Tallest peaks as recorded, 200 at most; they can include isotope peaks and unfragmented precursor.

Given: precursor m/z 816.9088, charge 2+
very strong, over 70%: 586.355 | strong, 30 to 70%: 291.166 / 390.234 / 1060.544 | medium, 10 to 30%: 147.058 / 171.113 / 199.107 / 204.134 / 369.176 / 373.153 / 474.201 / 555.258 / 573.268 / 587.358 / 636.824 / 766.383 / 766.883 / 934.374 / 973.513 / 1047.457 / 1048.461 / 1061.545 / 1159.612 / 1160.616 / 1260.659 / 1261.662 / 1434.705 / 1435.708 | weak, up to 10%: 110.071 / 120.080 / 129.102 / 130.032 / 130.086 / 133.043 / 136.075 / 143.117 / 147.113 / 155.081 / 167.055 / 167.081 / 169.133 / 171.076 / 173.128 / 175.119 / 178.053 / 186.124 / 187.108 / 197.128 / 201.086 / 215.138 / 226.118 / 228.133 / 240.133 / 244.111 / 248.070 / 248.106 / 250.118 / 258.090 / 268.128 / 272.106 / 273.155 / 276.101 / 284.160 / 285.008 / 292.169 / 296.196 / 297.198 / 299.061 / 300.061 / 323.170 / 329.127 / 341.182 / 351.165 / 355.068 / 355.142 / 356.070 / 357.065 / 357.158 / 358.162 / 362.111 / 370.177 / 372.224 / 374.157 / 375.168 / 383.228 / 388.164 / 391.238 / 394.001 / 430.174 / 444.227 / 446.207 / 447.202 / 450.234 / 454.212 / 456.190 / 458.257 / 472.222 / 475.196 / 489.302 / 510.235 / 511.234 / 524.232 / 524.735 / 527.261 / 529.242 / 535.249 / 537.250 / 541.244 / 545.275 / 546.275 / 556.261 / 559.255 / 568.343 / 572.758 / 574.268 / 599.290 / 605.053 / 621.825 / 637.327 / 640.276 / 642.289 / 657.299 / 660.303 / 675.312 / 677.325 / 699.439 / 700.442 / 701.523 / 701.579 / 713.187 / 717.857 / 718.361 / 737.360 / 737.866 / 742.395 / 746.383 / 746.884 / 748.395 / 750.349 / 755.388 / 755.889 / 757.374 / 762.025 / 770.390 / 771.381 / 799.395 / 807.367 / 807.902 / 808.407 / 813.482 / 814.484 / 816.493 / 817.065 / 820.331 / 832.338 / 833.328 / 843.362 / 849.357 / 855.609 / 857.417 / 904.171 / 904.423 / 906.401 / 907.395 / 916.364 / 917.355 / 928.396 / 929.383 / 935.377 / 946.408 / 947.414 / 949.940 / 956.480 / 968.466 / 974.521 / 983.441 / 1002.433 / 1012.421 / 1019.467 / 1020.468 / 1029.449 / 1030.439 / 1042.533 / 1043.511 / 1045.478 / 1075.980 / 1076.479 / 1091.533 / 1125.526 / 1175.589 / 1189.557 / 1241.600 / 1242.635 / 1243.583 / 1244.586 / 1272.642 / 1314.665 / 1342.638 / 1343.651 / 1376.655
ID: TPC[+71.0371]TVSC[+57.0215]NIPVVSGK (prob. 90%)
Monoisotopic mass: 1631.8011 Da; Matched intensity: 76%; Source protein: Fibrinogen beta chain (FGB, P02675); Residues: 225-239; Protein's organism: Homo sapiens; Order taken from the database: none
Matched peaks: 147.113 y1 +K; 204.134 y2 +G; 291.166 y3 +S; 390.234 y4 +V; 489.302 y5 +V; 586.355 y6 +P; 699.439 y7 +I; 813.482 y8 +N; 973.513 y9 +C[+57.0215]; 1060.544 y10 +S; 1159.612 y11 +V; 1260.659 y12 +T; 1434.705 y13 +C[+71.0371]; 717.857 y13++; 766.383 y14++ +P; 199.107 b2 +TP; 373.153 b3 +C[+71.0371]; 474.201 b4 +T; 573.268 b5 +V; 660.303 b6 +S; 820.331 b7 +C[+57.0215]; 934.374 b8 +N; 1047.457 b9 +I; 1243.583 b11 +PV; 1342.638 b12 +V; 129.102 y1-H2O; 130.086 y1-NH3; 186.124 y2-H2O; 187.108 y2-NH3; 273.155 y3-H2O; 372.224 y4-H2O; 568.343 y6-H2O; 956.480 y9-NH3; 1042.533 y10-H2O; 1043.511 y10-NH3; 621.825 y12-H2O++; 757.374 y14-H2O++; 355.142 b3-H2O; 456.190 b4-H2O; 555.258 b5-H2O; 642.289 b6-H2O; 916.364 b8-H2O; 917.355 b8-NH3; 1029.449 b9-H2O; 1030.439 b9-NH3; 171.113 a2; 446.207 a4; 545.275 a5; 1019.467 a9; 807.902 prec-H2O++; 169.133 internal-PV-CO; 197.128 internal-PV; 228.133 internal-NI; 244.111 internal-PC[+71.0371]-CO; 248.070 internal-SC[+57.0215]; 248.106 internal-C[+71.0371]T-CO; 258.090 internal-C[+71.0371]T-H2O; 272.106 internal-PC[+71.0371]; 276.101 internal-C[+71.0371]T; 296.196 internal-PVV; 357.158 internal-C[+71.0371]TV-H2O; 362.111 internal-SC[+57.0215]N; 375.168 internal-C[+71.0371]TV; 383.228 internal-PVVS; 388.164 internal-C[+57.0215]NI; 472.222 internal-PC[+71.0371]TV; 475.196 internal-SC[+57.0215]NI; 559.255 internal-PC[+71.0371]TVS; 133.043 C(cam) immonium; 292.169 y3 isotope; 297.198 internal-PVV isotope; 358.162 internal-C[+71.0371]TV-H2O isotope; 374.157 b3 isotope; 391.238 y4 isotope; 546.275 a5 isotope; 556.261 b5-H2O isotope; 574.268 b5 isotope; 587.358 y6 isotope; 700.442 y7 isotope; 718.361 y13++ isotope; 766.883 y14++ isotope; 808.407 prec-H2O++ isotope; 814.484 y8 isotope; 935.377 b8 isotope; 974.521 y9 isotope; 1020.468 a9 isotope; 1048.461 b9 isotope; 1061.545 y10 isotope; 1160.616 y11 isotope; 1244.586 b11 isotope; 1261.662 y12 isotope; 1343.651 b12 isotope; 1435.708 y13 isotope

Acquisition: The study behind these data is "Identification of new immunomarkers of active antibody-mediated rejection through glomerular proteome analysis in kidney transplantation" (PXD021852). Sample organism: Homo sapiens. Conditions of this sample: material: laser-microdissected glomeruli from FFPE kidney allograft biopsy. Cleavage enzyme: trypsin. Acquisition instrument: Orbitrap Fusion Lumos.